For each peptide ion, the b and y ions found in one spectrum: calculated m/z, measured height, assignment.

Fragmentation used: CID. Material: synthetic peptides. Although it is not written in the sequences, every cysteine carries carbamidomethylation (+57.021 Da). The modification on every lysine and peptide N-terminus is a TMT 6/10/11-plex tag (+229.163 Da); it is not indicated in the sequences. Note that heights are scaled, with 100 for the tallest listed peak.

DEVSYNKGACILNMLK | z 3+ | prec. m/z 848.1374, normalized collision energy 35
[
    345.197; 32 b1
    376.276; 37 y1
    474.240; 31 b2
    489.360; 28 y2
    573.308; 15 b3
    620.400; 22 y3
    624.854; 3 y9++
    647.856; 32 b7++
    660.340; 12 b4
    676.367; 28 b8++
    711.885; 41 b9++
    734.443; 53 y4
    791.900; 100 b10++
    803.483; 26 y10++
    823.404; 12 b5
    860.504; 12 y11++
    904.984; 59 b12++
    937.446; 12 b6
    942.036; 15 y12++
    960.611; 13 y6
    962.006; 44 b13++
    985.552; 38 y13++
    1027.526; 47 b14++
    1035.086; 32 y14++
    1084.068; 26 b15++
    1099.608; 29 y15++
    1120.642; 19 y7
    1191.679; 6 y8
    1248.701; 15 y9
    1294.704; 3 b7
    1351.726; 6 b8
    1422.763; 1 b9
]

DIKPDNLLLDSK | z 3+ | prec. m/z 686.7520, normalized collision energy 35
[
    345.197; 6 b1
    376.276; 3 y1
    408.273; 7 b3++
    458.281; 2 b2
    463.308; 39 y2
    514.313; 100 b5++
    571.335; 19 b6++
    578.335; 17 y3
    627.877; 43 b7++
    691.419; 3 y4
    740.961; 16 b9++
    798.474; 47 b10++
    800.987; 3 y10++
    804.503; 9 y5
    815.539; 3 b3
    841.990; 3 b11++
    857.529; 9 y11++
    917.587; 3 y6
    1027.619; 1 b5
    1031.630; 24 y7
    1243.710; 3 y9
]

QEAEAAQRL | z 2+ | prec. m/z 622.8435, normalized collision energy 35
[
    358.229; 22 b1
    379.711; 5 y7++
    416.262; 2 y3
    487.271; 49 b2
    557.296; 61 b8++
    558.308; 100 b3
    687.351; 83 b4
    758.388; 83 b5
    829.425; 37 b6
    887.458; 24 y8
    957.484; 20 b7
]

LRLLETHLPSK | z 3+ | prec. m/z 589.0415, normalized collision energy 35
[
    280.684; 4 y3++
    337.226; 1 y4++
    343.254; 3 b1
    376.276; 9 y1
    405.755; 1 y5++
    427.787; 4 b5++
    456.279; 6 y6++
    463.308; 5 y2
    478.311; 3 b6++
    546.840; 58 b7++
    560.361; 100 y3
    577.343; 2 y8++
    603.382; 40 b8++
    673.445; 9 y4
    695.424; 1 b10++
    854.566; 5 b5
    911.551; 2 y6
    955.614; 3 b6
    1092.673; 3 b7
    1205.757; 1 b8
]

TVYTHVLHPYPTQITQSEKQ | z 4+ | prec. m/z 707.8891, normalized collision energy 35
[
    360.708; 1 y4++
    416.232; 2 b5++
    424.737; 2 y5++
    465.766; 2 b6++
    475.261; 3 y6++
    504.334; 22 y2
    522.308; 2 b7++
    589.652; 14 b13+++
    590.837; 4 b8++
    627.347; 21 b14+++
    633.377; 12 y3
    646.356; 3 y9++
    661.030; 38 b15+++
    694.883; 8 y10++
    720.409; 24 y4
    732.727; 34 b17+++
    776.414; 35 y11++
    819.946; 3 b12++
    831.456; 3 b5
    848.468; 9 y5
    883.975; 37 b13++
    893.470; 1 y13++
    894.827; 100 b19+++
    940.517; 33 b14++
    949.515; 4 y6
    991.041; 14 b15++
    1055.070; 6 b16++
]

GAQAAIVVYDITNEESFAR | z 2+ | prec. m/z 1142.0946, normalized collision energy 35
[
    358.229; 5 b2
    480.257; 13 y4
    486.287; 25 b3
    533.762; 1 y9++
    557.324; 34 b4
    591.275; 3 y10++
    609.299; 11 y5
    628.362; 60 b5
    672.807; 1 y11++
    738.342; 3 y6
    741.446; 69 b6
    840.514; 76 b7
    852.385; 9 y7
    863.936; 2 y15++
    899.455; 1 y16++
    939.582; 55 b8
    953.432; 26 y8
    963.484; 2 y17++
    999.002; 5 y18++
    1066.516; 100 y9
    1102.646; 19 b9
    1181.543; 26 y10
    1217.673; 67 b10
    1330.757; 12 b11
    1344.607; 62 y11
    1431.804; 5 b12
    1443.675; 73 y12
    1542.743; 79 y13
    1545.847; 4 b13
    1655.828; 32 y14
    1674.890; 8 b14
    1726.865; 24 y15
    1797.902; 18 y16
    1803.933; 12 b15
    1890.965; 1 b16
    1925.960; 8 y17
    1996.997; 3 y18
]